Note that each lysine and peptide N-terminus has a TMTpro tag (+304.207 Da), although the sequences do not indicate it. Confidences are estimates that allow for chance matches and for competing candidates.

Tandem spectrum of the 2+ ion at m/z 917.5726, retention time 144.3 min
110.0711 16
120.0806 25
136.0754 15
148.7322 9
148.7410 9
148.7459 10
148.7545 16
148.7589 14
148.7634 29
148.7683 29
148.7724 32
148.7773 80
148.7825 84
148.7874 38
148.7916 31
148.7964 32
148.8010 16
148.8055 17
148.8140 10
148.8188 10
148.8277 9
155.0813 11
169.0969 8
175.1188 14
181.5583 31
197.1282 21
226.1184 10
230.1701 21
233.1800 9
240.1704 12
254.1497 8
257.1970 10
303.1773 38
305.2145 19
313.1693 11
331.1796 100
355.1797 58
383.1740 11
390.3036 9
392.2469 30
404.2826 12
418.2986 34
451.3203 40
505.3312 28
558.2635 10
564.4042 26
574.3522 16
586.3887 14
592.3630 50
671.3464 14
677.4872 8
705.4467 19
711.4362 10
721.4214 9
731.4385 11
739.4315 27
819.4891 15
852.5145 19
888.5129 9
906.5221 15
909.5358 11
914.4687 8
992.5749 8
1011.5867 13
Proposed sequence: SLSFLGTFILK [secure, 99%]
Theoretical neutral mass: 1833.1261 Da; Mass error: +2.5 ppm; Explained intensity: 23%; Cleavages seen: 9 of 10; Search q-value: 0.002; Species: Homo sapiens
Matched peaks: b3 at 592.3630, y1 at 451.3203, b1 at 392.2469, b2 at 505.3312, b4 at 739.4315, y2 at 564.4042, imm(F) at 120.0806, cleaved tag at 305.2145, b5 at 852.5145, b3-H2O at 574.3522, b6 at 909.5358, a4 at 711.4362, b4-H2O at 721.4214, y3 at 677.4872, b7-H2O at 992.5749

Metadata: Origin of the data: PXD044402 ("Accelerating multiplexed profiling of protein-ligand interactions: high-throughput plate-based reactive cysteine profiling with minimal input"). Sample origin: Homo sapiens. The digestion used trypsin. Which instrument and fragmentation? Orbitrap Eclipse and HCD.